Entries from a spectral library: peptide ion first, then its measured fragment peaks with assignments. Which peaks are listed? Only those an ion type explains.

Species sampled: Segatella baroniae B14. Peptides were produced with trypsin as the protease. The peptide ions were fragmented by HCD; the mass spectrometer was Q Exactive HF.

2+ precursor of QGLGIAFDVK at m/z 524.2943
919.526 8 y9
883.466 4 b9-H2O
862.501 10 y8
784.398 53 b8-H2O
749.418 50 y7
692.397 14 y6
669.370 5 b7-H2O
579.313 85 y5
522.303 13 b6-H2O
515.290 40 parent-H2O²⁺
508.276 25 y4
452.252 10 b5-NH3
451.266 11 b5-H2O
447.223 3 internal IAFD
433.208 5 internal AFDV
361.207 22 y3
356.194 3 b4
339.165 44 b4-NH3
338.182 9 b4-H2O
334.139 34 internal AFD
299.171 18 b3
282.144 44 b3-NH3
281.160 7 b3-H2O
263.102 7 internal FD
246.181 89 y2
242.150 7 internal GIA
228.170 8 y2-H2O
219.113 5 internal AF
191.117 4 internal AF-CO
186.087 24 b2
185.128 2 internal IA
171.113 10 internal GL
169.061 10 b2-NH3
168.077 24 b2-H2O
158.092 8 a2
147.113 49 y1
143.118 24 internal GL-CO
130.086 24 y1-NH3
129.102 34 y1-H2O
120.081 9 imm. F
101.071 14 a1
86.097 100 imm. L/I
84.081 17 imm. K-NH3
84.045 20 imm. Q-NH3
Confidence: very high

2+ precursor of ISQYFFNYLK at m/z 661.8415
1209.595 52 y9
1192.568 10 y9-NH3
1122.563 19 y8
1105.536 25 y8-NH3
994.504 100 y7
831.442 94 y6
684.374 72 y5
572.250 20 internal YFFN
537.304 52 y4
425.182 21 internal FNY
423.260 32 y3
409.187 22 internal FFN
391.198 11 internal NYL
379.161 17 internal SQY
329.183 10 b3
311.172 31 b3-H2O
311.138 9 internal YF
295.144 6 internal FF
292.129 20 internal QY
283.145 10 internal YF-CO
278.114 9 internal NY
264.134 16 internal QY-CO
262.119 15 internal FN
260.197 31 y2
250.119 6 internal NY-CO
216.098 46 internal SQ
201.123 24 b2
183.113 9 b2-H2O
173.129 38 a2
147.113 34 y1
136.076 85 imm. Y
130.086 18 y1-NH3
129.102 17 y1-H2O
120.081 54 imm. F
101.071 84 imm. Q
Confidence: very high

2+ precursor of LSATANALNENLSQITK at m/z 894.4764
1516.796 11 y14
1415.745 31 y13
1344.710 60 y12
1327.685 11 y12-NH3
1230.667 49 y11
1159.630 87 y10
1142.605 9 y10-NH3
1046.546 100 y9
1029.519 13 y9-NH3
932.504 35 y8
803.462 38 y7
689.420 19 y6
629.326 18 b7
612.301 18 b7-NH3
611.317 15 b7-H2O
576.336 56 y5
541.261 19 b6-NH3
540.279 9 b6-H2O
489.302 19 y4
444.247 8 b5
426.236 17 b5-H2O
373.208 13 b4
361.244 23 y3
358.174 13 internal ATAN
355.197 21 b4-H2O
331.160 11 internal SATA
287.134 11 internal TAN
272.160 7 b3
260.124 11 internal SAT
257.124 8 internal ANA
254.149 29 b3-H2O
248.160 36 y2
242.113 22 internal SAT-H2O
201.123 17 b2
186.087 9 internal AN
183.113 24 b2-H2O
173.092 14 internal AT
147.113 13 y1
129.102 11 y1-H2O
Confidence: very high